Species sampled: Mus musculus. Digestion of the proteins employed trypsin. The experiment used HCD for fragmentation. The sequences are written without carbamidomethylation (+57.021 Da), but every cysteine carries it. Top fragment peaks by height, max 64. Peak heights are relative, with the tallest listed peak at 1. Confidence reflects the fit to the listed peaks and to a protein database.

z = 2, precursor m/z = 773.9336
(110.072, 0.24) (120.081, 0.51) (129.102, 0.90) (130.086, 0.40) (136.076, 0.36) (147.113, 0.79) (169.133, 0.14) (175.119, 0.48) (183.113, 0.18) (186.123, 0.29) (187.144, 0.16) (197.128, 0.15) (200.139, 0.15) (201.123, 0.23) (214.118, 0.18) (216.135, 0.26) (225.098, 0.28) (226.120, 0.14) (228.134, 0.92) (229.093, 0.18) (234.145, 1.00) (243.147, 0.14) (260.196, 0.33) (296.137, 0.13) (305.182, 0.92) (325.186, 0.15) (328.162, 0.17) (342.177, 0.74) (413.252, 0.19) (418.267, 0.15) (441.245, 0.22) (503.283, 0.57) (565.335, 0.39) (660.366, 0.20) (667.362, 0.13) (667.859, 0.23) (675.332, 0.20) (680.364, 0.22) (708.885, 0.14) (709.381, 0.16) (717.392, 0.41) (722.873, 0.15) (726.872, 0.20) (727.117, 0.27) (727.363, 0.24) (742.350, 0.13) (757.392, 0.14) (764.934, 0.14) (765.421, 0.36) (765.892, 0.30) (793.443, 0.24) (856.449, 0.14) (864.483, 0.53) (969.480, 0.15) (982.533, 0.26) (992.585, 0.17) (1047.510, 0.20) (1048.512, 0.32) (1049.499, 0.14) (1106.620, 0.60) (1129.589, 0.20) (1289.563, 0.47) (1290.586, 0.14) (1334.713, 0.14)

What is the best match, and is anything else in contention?
1) INNVNKALDFIASK, 0.99

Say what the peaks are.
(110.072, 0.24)[none] (120.081, 0.51)[Imm-F] (129.102, 0.90)[y1-H2O] (130.086, 0.40)[y1-NH3] (136.076, 0.36)[none] (147.113, 0.79)[y1] (169.133, 0.14)[none] (175.119, 0.48)[none] (183.113, 0.18)[none] (186.123, 0.29)[int(NV-CO)] (187.144, 0.16)[none] (197.128, 0.15)[none] (200.139, 0.15)[a2] (201.123, 0.23)[none] (214.118, 0.18)[int(NV)] (216.135, 0.26)[y2-H2O] (225.098, 0.28)[none] (226.120, 0.14)[none] (228.134, 0.92)[b2] (229.093, 0.18)[int(NN)] (234.145, 1.00)[y2] (243.147, 0.14)[int(NK)] (260.196, 0.33)[none] (296.137, 0.13)[none] (305.182, 0.92)[y3] (325.186, 0.15)[none] (328.162, 0.17)[int(NNV)] (342.177, 0.74)[b3] (413.252, 0.19)[a4] (418.267, 0.15)[y4] (441.245, 0.22)[b4] (503.283, 0.57)[none] (565.335, 0.39)[y5] (660.366, 0.20)[y12(2+)] (667.362, 0.13)[none] (667.859, 0.23)[none] (675.332, 0.20)[none] (680.364, 0.22)[y6] (708.885, 0.14)[y13-NH3(2+)] (709.381, 0.16)[y13-NH3(2+) 13C] (717.392, 0.41)[y13(2+)] (722.873, 0.15)[none] (726.872, 0.20)[none] (727.117, 0.27)[none] (727.363, 0.24)[none] (742.350, 0.13)[none] (757.392, 0.14)[none] (764.934, 0.14)[parent-H2O(2+)] (765.421, 0.36)[parent-NH3(2+)] (765.892, 0.30)[none] (793.443, 0.24)[y7] (856.449, 0.14)[none] (864.483, 0.53)[y8] (969.480, 0.15)[none] (982.533, 0.26)[b9] (992.585, 0.17)[y9] (1047.510, 0.20)[none] (1048.512, 0.32)[none] (1049.499, 0.14)[none] (1106.620, 0.60)[y10] (1129.589, 0.20)[b10] (1289.563, 0.47)[none] (1290.586, 0.14)[none] (1334.713, 0.14)[none]

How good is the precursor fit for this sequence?
Referenced to the computed m/z of 773.9330, the error is +0.7 ppm.

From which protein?
Alpha-actinin-4 (Actn4, P57780), residues 110 to 123.

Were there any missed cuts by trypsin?
missed=1; after K6.